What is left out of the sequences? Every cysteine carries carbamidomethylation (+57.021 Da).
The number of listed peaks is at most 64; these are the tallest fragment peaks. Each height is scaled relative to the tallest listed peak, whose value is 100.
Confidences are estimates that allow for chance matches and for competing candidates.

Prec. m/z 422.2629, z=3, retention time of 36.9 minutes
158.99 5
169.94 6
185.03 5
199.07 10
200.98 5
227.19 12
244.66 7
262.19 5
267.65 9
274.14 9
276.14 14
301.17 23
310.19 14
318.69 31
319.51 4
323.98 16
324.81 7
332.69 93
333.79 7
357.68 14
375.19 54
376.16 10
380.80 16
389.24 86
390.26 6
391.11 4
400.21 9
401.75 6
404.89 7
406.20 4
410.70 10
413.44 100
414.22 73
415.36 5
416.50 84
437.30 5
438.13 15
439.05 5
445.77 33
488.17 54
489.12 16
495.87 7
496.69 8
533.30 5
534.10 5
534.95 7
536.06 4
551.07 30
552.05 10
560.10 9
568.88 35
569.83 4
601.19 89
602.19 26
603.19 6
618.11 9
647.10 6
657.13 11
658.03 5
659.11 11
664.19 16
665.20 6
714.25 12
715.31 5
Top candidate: KGDHLILITVR
Estimated confidence: 0.99
Mods: none; Precursor error: +0.4 ppm; Share of listed intensity explained: 60%; Backbone bonds with an ion: 7 of 10; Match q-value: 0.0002
Peak annotations:
274.14: y2
276.14: b5++
301.17: y5++ or b3
332.69: b6++
357.68: y6++
375.19: y3
376.16: y3 isotope
389.24: b7++
416.50: precursor-H2O+++
438.13: b4
439.05: b4 isotope
445.77: b8++
488.17: y4
489.12: y4 isotope
551.07: b5
552.05: b5 isotope
568.88: y10++
601.19: y5
602.19: y5 isotope
664.19: b6
665.20: b6 isotope
714.25: y6
715.31: y6 isotope

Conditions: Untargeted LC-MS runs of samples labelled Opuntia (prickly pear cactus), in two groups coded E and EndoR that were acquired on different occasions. The enzyme used for digestion was trypsin. Fragment ions were generated by CID. The fragment scans are low resolution (about ±0.5 m/z).